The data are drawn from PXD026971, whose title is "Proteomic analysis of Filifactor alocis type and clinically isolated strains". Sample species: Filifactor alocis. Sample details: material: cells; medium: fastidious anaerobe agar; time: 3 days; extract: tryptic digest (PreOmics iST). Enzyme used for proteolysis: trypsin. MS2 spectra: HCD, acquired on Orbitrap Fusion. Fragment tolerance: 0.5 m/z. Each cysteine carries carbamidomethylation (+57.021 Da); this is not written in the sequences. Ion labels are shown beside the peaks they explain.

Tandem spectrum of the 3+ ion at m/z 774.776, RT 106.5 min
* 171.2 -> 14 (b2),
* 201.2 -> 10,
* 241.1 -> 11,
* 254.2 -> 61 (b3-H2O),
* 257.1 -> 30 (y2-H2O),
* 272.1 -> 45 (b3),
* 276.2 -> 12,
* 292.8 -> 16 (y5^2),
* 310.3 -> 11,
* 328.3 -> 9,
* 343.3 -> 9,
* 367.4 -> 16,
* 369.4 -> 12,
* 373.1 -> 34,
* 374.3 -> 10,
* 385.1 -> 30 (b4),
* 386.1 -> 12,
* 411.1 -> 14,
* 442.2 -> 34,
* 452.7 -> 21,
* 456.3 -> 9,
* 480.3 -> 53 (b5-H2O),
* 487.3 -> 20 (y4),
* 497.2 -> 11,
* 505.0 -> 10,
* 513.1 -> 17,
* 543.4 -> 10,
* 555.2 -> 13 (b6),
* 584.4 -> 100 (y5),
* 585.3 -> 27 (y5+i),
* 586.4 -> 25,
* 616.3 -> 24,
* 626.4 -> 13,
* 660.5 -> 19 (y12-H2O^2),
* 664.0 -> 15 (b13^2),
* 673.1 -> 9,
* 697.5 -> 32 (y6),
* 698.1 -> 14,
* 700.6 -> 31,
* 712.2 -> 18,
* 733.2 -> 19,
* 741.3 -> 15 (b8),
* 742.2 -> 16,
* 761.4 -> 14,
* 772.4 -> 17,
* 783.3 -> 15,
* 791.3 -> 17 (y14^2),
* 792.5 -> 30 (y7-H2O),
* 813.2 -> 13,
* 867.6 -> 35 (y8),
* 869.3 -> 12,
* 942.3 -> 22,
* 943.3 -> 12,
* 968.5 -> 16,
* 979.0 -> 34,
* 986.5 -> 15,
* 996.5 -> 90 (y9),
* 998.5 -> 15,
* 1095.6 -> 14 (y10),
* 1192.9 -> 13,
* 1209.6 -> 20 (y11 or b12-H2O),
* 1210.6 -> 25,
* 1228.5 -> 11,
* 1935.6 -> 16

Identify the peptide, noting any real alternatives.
{"GLTILGGEPFQNVEGLLPVLQK": "firm"}

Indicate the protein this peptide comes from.
Anaerobic ribonucleoside-triphosphate reductase-activating protein (nrdG, D6GQE1), residues 66 to 87.

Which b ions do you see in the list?
b2, b3, b4, b6, b8 and b13.

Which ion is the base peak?
For m/z 584.4, the assignment is y5: the last 5 residues (PVLQK), charge 1+.